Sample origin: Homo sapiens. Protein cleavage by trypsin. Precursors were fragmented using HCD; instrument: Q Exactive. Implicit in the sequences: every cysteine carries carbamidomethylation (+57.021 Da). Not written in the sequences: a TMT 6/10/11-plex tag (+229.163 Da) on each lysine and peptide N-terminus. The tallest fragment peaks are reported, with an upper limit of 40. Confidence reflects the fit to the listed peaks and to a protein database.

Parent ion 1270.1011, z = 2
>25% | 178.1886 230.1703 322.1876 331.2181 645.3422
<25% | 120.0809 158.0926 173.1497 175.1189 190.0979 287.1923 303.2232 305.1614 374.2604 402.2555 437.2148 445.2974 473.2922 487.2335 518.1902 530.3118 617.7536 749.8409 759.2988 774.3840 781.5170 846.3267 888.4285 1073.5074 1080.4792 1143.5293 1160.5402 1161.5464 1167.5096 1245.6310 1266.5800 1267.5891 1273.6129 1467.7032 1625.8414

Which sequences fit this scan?
* TAAGDEGGGQSLVSPGSCLEDFR [99%]

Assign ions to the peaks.
imm F = 120.08 | y(1)-NH3 = 158.09 | y(1) = 175.12 | intact tag = 230.17 | a(1) = 303.22 | y(2)-NH3 = 305.16 | y(2) = 322.19 | b(1) = 331.22 | a(2) = 374.26 | b(2) = 402.26 | y(3) = 437.21 | a(3) = 445.30 | b(3) = 473.29 | internal CLED = 518.19 | b(4) = 530.31 | b(5) = 645.34 | b(6) = 774.38 | b(8) = 888.43 | b(10) = 1073.51 | y(9) = 1080.48 | b(11) = 1160.54 | b(11) 13C = 1161.55 | y(10) = 1167.51 | a(12) = 1245.63 | y(11) = 1266.58 | y(11) 13C = 1267.59 | b(12) = 1273.61

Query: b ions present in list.
b1, b2, b3, b4, b5, b6, b8, b10, b11 and b12.

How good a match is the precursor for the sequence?
From the calculated m/z, 1270.1002, an error of +0.7 ppm follows.

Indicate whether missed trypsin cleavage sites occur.
None present.

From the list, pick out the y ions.
y1, y2, y3, y9, y10 and y11.